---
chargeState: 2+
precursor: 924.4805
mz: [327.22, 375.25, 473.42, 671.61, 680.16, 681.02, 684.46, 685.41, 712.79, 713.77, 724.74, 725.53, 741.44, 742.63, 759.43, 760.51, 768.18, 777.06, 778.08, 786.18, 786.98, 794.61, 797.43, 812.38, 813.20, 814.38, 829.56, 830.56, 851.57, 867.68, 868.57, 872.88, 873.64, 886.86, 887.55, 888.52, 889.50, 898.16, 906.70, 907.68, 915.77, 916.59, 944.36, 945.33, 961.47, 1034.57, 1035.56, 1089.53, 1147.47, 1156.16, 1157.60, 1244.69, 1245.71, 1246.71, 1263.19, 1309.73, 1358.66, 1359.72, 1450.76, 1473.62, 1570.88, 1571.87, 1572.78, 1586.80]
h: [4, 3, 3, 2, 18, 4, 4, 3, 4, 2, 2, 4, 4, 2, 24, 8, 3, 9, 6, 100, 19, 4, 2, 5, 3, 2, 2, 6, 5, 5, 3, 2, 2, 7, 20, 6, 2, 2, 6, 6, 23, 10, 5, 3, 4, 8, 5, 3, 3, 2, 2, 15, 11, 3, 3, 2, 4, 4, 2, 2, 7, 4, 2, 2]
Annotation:
y7 759.43
y8 +K 887.55
y9 +F 1034.57
y11 +PL 1244.69
y12++ +N 680.16
y14 +PD 1570.88
y14++ 786.18
b7 814.38
b8 +F 961.47
b9 +K 1089.53
b14 1586.80
y7-H2O 741.44
y14-H2O++ 777.06
b7-NH3 797.43
b8-NH3 944.36
precursor-H2O++ 915.77
y7-H2O iso1 742.63
y7 iso1 760.51
y8 iso1 888.52
b8-NH3 iso1 945.33
y9 iso1 1035.56
y11 iso1 1245.71
y14 iso1 1571.87
Ranked matches:
1. NYPDNPLFKPSSLLDK (firm)
Modified residues: none; Monoisotopic mass: 1846.9465 Da; Precursor error: -0.0 ppm; Explained intensity: 63%; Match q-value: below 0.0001; Residues the ladder does not order: N1-Y2, P3-D4, P6-L7, P10-L14, D15-K16

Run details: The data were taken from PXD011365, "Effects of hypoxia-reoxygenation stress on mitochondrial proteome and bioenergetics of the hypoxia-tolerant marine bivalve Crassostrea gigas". Organism: Magallana gigas. Recorded for this sample: material: gill mitochondria; extract: phosphoprotein-enriched mitochondrial proteins. Protein digestion was performed with trypsin. Fragments were measured at unit resolution, so match them within 0.5 m/z.